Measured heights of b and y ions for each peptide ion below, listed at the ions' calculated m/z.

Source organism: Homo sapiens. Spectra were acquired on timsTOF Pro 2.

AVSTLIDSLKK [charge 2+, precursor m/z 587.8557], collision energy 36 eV
<peaks>
- 275.208(973) y2
- 359.193(640) b4
- 472.277(567) b5
- 475.324(1000) y4
- 590.351(406) y5
- 703.435(874) y6
- 816.519(928) y7
- 917.567(640) y8
- 1004.599(973) y9
</peaks>

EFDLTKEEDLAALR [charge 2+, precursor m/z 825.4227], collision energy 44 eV
<peaks>
- 359.240(704) y3
- 392.145(483) b3
- 430.277(398) y4
- 505.229(678) b4
- 543.361(788) y5
- 658.388(669) y6
- 734.372(76) b6
- 787.431(746) y7
- 863.415(458) b7
- 916.473(1000) y8
- 992.457(313) b8
- 1044.568(365) y9
- 1107.484(924) b9
- 1145.616(941) y10
- 1220.568(415) b10
- 1258.700(432) y11
- 1291.605(398) b11
- 1373.727(542) y12
</peaks>

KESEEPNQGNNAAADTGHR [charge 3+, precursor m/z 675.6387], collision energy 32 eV
<peaks>
- 345.177(586) b3
- 364.178(965) y7²⁺
- 470.247(457) y4
- 474.219(535) b4
- 500.223(552) b9²⁺
- 542.250(612) y11²⁺
- 557.244(431) b10²⁺
- 585.274(888) y5
- 603.262(655) b5
- 614.265(819) b11²⁺
- 649.784(1000) b12²⁺
- 656.311(664) y6
- 685.303(759) b13²⁺
- 711.827(655) y14²⁺
- 727.348(422) y7
- 778.335(379) b15²⁺
- 798.385(448) y8
- 814.358(845) b7
- 884.386(586) y17²⁺
- 912.428(698) y9
- 999.438(379) b9
- 1113.481(267) b10
- 1211.551(78) y12
- 1227.524(422) b11
</peaks>

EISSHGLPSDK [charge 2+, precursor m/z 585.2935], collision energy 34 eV
<peaks>
- 446.225(1000) y4
- 611.278(663) b6
- 616.330(895) y6
- 724.362(589) b7
- 753.389(674) y7
- 840.421(884) y8
- 927.453(663) y9
- 1023.474(263) b10
- 1040.537(474) y10
</peaks>

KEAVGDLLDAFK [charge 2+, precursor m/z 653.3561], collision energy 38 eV
<peaks>
- 258.145(859) b2
- 294.181(570) y2
- 329.182(777) b3
- 365.218(950) y3
- 428.250(1000) b4
- 480.245(496) y4
- 593.329(752) y5
- 600.299(604) b6
- 706.413(628) y6
- 713.383(157) b7
- 821.440(579) y7
- 826.467(174) b8
- 878.462(694) y8
- 941.494(703) b9
- 977.530(802) y9
- 1012.531(661) b10
- 1048.567(934) y10
- 1159.599(471) b11
- 1177.610(413) y11
</peaks>

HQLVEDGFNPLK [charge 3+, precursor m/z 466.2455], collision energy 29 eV
<peaks>
- 260.197(178) y2
- 266.125(403) b2
- 357.250(1000) y3
- 379.209(555) b3
- 471.293(278) y4
- 478.277(366) b4
- 607.320(482) b5
- 618.361(325) y5
- 675.382(345) y6
- 779.368(262) b7
- 790.409(199) y7
- 919.452(513) y8
</peaks>